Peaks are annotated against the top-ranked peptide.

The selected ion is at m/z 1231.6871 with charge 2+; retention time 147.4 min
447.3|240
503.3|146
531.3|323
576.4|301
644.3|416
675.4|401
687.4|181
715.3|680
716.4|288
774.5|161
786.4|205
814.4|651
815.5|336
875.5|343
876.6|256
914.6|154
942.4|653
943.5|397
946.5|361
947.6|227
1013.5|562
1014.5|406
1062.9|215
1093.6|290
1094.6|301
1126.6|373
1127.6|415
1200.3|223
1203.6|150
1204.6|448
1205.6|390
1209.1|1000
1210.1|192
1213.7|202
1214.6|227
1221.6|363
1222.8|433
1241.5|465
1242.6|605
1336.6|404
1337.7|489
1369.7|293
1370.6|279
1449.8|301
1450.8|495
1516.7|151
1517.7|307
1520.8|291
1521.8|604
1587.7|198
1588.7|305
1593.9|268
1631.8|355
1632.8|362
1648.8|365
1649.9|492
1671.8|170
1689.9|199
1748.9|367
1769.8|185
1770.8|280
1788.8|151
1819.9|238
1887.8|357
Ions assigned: y2 +AK[+229.1629] (447.3); y3 +E (576.4); y4 +V (675.4); y5 +V (774.5); y6 +T (875.5); y7 +A (946.5); y8 +F (1093.6); y9 +Q (1221.6); y10 +D (1336.6); y11 +L (1449.8); y12 +A (1520.8); y13 +Q (1648.8); b3 +[+229.1629]-S[+27.9949]GE (531.3); b4 +L (644.3); b5 +A (715.3); b6 +V (814.4); b7 +Q (942.4); b8 +A (1013.5); b9 +L (1126.6); b10 +D (1241.5); b11 +Q (1369.7); b12 +F (1516.7); b13 +A (1587.7); y9-H2O (1203.6); b14-NH3 (1671.8); b15-H2O (1769.8); b15-NH3 (1770.8); a3 (503.3); a5 (687.4); a6 (786.4); a7 (914.6); p-H2O²⁺ (1222.8); b5 iso1 (716.4); b6 iso1 (815.5); b7 iso1 (943.5); y7 iso1 (947.6); b8 iso1 (1014.5); b11 iso1 (1370.6)
Interpretation: [+229.1629]-S[+27.9949]GELAVQALDQFATVVEAK[+229.1629]
Confidence: 85%
PTMs: a TMT 6/10/11-plex tag on the N-terminus, formylation on S1 and a TMT 6/10/11-plex tag on K19
Formula: C104[13C]8H182N24[15N]2O35
Theoretical neutral mass: 2461.3470 Da
Mass error: +5.1 ppm
Cleavages seen: 15 of 18
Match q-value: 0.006
Protein: Very long-chain specific acyl-CoA dehydrogenase, mitochondrial (Acadvl, P50544)
Location: 533-551
Organism: Mus musculus
Stretches of unproven order: S1-E3, A18-K19

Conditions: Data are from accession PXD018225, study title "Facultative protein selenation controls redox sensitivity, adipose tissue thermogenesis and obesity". This sample is of Mus musculus origin. For digestion, trypsin was used. The fragmentation method was CID, and the measurements were made on LTQ Orbitrap Velos. Fragment masses are of low resolution, good to about 0.5 m/z.